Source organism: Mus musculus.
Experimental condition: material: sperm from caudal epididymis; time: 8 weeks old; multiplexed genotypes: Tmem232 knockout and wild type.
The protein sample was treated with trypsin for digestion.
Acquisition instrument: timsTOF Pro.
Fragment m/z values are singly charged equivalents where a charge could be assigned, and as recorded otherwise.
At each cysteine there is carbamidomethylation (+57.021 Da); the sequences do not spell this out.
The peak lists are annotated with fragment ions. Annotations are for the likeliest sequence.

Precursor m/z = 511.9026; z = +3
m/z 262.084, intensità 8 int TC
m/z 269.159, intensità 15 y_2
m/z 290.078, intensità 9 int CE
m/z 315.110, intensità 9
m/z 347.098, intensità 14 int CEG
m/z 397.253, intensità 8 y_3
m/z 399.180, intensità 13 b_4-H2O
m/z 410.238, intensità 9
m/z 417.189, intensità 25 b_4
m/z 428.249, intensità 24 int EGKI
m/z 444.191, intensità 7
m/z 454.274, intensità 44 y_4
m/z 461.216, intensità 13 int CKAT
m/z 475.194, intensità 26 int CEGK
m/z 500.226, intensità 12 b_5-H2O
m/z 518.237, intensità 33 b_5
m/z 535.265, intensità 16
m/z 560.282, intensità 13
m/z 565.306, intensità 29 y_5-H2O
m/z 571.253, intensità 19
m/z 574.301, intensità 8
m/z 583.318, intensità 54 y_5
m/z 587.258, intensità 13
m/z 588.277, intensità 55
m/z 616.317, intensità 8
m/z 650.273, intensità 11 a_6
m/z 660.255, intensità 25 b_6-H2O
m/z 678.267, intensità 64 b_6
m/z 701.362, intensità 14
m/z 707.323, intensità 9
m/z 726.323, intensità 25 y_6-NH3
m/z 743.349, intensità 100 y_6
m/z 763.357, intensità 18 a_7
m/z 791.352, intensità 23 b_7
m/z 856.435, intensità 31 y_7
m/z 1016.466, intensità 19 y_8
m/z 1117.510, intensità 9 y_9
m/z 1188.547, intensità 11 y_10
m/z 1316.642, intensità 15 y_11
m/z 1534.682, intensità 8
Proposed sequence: GCKATCLCEGKIH
Certainty: confident
Alternative assignments: none
Modified residues: only the fixed ones
Elemental formula: C61H104N20O20S3
Mass error: -2.5 ppm
From protein: Cysteine-rich secretory protein 1 (Crisp1, Q03401)
Organism: Mus musculus
Order not fixed by the main ion series: G1-C2, I12-H13